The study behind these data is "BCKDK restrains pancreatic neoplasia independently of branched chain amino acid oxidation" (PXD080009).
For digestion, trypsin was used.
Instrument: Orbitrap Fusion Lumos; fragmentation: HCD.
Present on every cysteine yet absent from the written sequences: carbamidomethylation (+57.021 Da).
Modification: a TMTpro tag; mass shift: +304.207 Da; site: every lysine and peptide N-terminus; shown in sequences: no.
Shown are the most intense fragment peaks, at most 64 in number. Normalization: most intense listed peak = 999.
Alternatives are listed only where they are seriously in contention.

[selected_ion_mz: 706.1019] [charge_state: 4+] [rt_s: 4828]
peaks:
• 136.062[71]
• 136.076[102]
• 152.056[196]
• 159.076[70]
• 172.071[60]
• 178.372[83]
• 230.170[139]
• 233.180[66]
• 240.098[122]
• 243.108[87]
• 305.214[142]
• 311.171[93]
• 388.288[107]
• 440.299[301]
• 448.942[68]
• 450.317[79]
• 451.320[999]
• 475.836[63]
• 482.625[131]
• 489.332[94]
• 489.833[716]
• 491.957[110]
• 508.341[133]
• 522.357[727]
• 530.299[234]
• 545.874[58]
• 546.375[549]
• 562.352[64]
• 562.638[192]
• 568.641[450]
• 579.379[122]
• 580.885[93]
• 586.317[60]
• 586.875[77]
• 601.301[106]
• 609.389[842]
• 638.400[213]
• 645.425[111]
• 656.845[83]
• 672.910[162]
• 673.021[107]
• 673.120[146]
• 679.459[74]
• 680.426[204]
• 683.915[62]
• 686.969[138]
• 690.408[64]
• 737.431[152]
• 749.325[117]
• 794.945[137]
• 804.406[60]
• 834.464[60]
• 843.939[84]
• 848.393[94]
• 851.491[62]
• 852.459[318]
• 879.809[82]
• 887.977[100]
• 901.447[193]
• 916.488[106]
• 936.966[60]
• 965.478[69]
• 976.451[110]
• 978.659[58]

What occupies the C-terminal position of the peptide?
K, that is, lysine.

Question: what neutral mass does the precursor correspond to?
The expression (m/z − 1.00728) × 4 evaluates to 2820.378 Da.

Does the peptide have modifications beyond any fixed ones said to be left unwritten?
Yes. Present: phosphorylation on S6 and phosphorylation on S8.

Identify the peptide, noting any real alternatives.
KAAVLS(ph)DS(ph)EDDAGNASAK
Est. probability: 0.99

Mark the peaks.
y1: 451.32
y3: 609.39
y2: 522.36
b4^2: 489.83
b5^2: 546.38
b3^2: 440.30
b7-H3PO4^2: 638.40
y4: 680.43
b11-H3PO4^2: 901.45
tag ion: 305.21
b6-H3PO4^2: 580.89
internal-AGN: 243.11
b10-H3PO4^2: 843.94
internal-AS: 159.08
b13-H3PO4^2: 965.48
y6: 851.49
internal-GN: 172.07
b12-H3PO4^2: 936.97
y6-NH3: 834.46
b4: 978.66

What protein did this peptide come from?
Protein IWS1 homolog (Iws1, Q8C1D8), residues 338 to 355.

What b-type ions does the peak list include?
b3, b4 and b5.